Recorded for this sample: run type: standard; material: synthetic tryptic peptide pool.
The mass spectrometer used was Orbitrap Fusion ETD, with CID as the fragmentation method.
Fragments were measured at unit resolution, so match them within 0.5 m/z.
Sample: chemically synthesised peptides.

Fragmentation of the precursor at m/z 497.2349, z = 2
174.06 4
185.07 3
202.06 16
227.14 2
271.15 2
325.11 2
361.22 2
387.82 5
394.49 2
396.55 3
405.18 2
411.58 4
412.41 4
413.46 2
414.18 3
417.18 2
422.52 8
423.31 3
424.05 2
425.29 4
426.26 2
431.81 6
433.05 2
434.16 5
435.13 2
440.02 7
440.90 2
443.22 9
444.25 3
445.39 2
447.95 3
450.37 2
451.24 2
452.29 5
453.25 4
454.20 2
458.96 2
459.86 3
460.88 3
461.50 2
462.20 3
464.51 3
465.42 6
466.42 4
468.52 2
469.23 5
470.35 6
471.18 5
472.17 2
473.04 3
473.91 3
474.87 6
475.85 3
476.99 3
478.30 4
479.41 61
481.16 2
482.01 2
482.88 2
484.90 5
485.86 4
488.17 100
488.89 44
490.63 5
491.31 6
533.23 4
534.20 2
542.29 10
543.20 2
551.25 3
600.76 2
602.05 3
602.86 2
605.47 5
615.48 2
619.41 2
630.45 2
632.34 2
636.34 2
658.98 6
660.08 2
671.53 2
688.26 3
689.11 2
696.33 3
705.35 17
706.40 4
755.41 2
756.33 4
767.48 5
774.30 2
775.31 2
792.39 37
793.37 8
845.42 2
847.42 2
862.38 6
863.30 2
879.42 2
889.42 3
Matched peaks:
* 443.22 = y4
* 542.29 = y5
* 705.35 = y6
* 792.39 = y7
* 879.42 = y8
* 202.06 = b2
* 551.25 = b5
* 688.26 = b6
* 862.38 = b8
* 185.07 = b2-NH3
* 434.16 = b4-H2O
* 533.23 = b5-H2O
* 845.42 = b8-NH3
* 174.06 = a2
* 488.17 = p-H2O 2+
* 444.25 = y4 isotope
* 543.20 = y5 isotope
* 706.40 = y6 isotope
* 793.37 = y7 isotope
* 863.30 = b8 isotope
Putative peptide: NSSYVHSSL
Reliability: very strong
PTMs: none; Calculated mass: 992.4563 Da; Intensity explained: 41%; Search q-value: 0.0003; Specificity: one end was not made by the enzyme; Residues whose order the peaks leave open: none